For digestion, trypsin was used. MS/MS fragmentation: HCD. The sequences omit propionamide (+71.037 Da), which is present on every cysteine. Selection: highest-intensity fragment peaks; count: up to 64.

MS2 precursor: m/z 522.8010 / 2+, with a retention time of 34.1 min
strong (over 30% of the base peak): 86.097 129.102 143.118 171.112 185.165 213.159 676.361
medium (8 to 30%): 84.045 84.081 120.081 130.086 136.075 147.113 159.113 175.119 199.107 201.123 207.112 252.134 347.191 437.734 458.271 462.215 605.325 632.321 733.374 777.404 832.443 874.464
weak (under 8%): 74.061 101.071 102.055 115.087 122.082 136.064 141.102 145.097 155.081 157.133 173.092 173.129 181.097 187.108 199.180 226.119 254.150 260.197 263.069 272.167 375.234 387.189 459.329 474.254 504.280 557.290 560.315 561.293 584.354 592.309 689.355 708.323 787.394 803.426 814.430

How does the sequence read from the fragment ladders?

Given a precursor m/z of 522.8010 and a charge of 2+, the neutral mass equals 1043.587 Da.

y-ion series, C-terminus onward, starting at 19.018 (water plus a proton):
y1 147.113: +128.095 = K
y3 347.191: +200.078 = a gap (could be A + E, in either order)
y4 462.215: +115.024 = D
y5 561.293: +99.078 = V
y6 632.321: +71.028 = A
y7 733.374: +101.053 = T
y8 832.443: +99.069 = V
Final y -> MH+: 212.15 = a gap (could be L/I + V, in either order)

What the steps support is <212.15>VTAVD<200.078>K; they leave the rest open.

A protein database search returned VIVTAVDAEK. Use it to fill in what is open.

212.15 Da is VI, whose residues add up to 212.152.
200.078 Da is AE, whose residues add up to 200.080.
Peptide mass: 1043.586 Da (calculated).

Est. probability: 99%
Annotation: y1+ +K = 147.113, y3+ +AE = 347.191, y4+ +D = 462.215, y5+ +V = 561.293, y6+ +A = 632.321, y7+ +T = 733.374, y8+ +V = 832.443, b2+ +VI = 213.159, y1-H2O+ = 129.102, y1-NH3+ = 130.086, y8-H2O+ = 814.430, a2+ = 185.165, internal TAVD = 387.189, imm. T = 74.061, imm. E-H2O = 84.045, imm. K-NH3 = 84.081, imm. L/I = 86.097, imm. E = 102.055